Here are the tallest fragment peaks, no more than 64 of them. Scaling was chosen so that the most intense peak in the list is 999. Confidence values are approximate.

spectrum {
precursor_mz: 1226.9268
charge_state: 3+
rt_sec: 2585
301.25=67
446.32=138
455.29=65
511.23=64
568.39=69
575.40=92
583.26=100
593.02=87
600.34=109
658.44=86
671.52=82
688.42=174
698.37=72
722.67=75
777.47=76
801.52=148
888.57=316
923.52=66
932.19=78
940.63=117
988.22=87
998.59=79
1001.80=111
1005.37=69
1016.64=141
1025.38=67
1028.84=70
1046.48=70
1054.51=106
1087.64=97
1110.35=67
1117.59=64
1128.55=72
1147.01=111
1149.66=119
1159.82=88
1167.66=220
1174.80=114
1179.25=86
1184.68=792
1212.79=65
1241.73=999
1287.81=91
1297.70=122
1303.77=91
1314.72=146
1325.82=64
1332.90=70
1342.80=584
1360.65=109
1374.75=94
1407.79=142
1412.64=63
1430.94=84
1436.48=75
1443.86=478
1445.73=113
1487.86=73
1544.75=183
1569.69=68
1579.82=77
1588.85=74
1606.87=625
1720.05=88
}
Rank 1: EGNVAEGPGENIFMVNDGEIYTTGPAQSILEGITR (firm, 99%)
Theoretical neutral mass: 3677.7519 Da
Matched intensity: 72%
Backbone bonds with an ion: 19 of 34
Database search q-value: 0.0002
Ion assignments:
- b3, 301.25
- y4, 446.32
- y5, 575.40
- b6-NH3, 583.26
- y11 2+, 593.02
- b6, 600.34
- y6-NH3, 671.52
- y6, 688.42
- y14 2+, 722.67
- y7, 801.52
- y8, 888.57
- b10-NH3, 923.52
- y9-H2O, 998.59
- y9, 1016.64
- b11, 1054.51
- y10, 1087.64
- y21 2+, 1117.59
- b12-H2O, 1149.66
- b12 or y11-NH3, 1167.66
- y11, 1184.68
- y12, 1241.73
- b25-H2O 2+, 1287.81
- b13-NH3, 1297.70
- b13, 1314.72
- y13-NH3, 1325.82
- y13, 1342.80
- b28-H2O 2+, 1430.94
- y14, 1443.86
- b14, 1445.73
- b15, 1544.75
- y15-H2O, 1588.85
- y15, 1606.87
- y16, 1720.05

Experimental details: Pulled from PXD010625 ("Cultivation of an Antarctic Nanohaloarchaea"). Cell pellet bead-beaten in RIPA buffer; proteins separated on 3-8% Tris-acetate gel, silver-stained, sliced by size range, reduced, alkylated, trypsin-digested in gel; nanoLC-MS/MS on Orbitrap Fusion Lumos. Sample conditions: run type: fraction series; organism: Candidatus Nanohaloarchaeum antarcticus with Halorubrum lacusprofundi (enrichment co-culture); material: cells (whole cell protein extract); extract: SDS-PAGE gel slice, in-gel trypsin digest; fraction: gel slice 52-95 kDa. Digest: trypsin. Analysis was carried out on Orbitrap Fusion Lumos. Fragments were measured at unit resolution, so match them within 0.5 m/z.